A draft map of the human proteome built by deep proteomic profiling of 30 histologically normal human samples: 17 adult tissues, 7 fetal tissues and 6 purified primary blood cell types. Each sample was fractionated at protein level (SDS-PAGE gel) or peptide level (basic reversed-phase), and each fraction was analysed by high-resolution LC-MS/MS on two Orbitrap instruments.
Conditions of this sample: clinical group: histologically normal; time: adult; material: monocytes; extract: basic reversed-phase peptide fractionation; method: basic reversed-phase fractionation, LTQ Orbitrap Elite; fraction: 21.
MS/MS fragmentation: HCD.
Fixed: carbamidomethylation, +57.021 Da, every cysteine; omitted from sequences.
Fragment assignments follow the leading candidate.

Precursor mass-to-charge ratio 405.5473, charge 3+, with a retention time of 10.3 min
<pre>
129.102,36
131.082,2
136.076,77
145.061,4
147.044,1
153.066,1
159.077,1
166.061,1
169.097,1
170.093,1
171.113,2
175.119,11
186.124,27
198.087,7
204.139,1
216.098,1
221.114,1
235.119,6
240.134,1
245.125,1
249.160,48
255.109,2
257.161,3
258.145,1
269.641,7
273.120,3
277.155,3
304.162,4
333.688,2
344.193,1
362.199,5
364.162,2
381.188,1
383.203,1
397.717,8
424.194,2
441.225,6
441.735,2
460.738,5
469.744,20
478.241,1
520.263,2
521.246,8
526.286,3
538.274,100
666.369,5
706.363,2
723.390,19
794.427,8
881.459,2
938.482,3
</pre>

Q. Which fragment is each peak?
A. 175.119 [y1]; 304.162 [y2]; 441.225 [y3]; 221.114 [y3++]; 538.274 [y4]; 269.641 [y4++]; 666.369 [y5]; 333.688 [y5++]; 723.390 [y6]; 362.199 [y6++]; 794.427 [y7]; 397.717 [y7++]; 881.459 [y8]; 938.482 [y9]; 469.744 [y9++]; 526.286 [y10++]; 277.155 [b2]; 424.194 [y3-NH3]; 520.263 [y4-H2O]; 521.246 [y4-NH3]; 706.363 [y6-NH3]; 460.738 [y9-H2O++]; 249.160 [a2]; 131.082 [internal SA-CO]; 145.061 [internal GS]; 159.077 [internal SA]; 171.113 [internal IG]; 186.124 [internal GK]; 198.087 [internal GSA-H2O]; 216.098 [internal GSA]; 235.119 [internal PH]; 240.134 [internal IGS-H2O]; 257.161 [internal AGK]; 258.145 [internal IGS]; 273.120 [internal GSAG]; 344.193 [internal SAGK]; 364.162 [internal PHE]; 136.076 [immonium Y]

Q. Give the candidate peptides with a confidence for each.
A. YIGSAGKPHER
Probability correct: 99%

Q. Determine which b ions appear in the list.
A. b2.

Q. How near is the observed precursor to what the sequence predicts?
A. Calculated m/z: 405.5474; error: -0.2 ppm.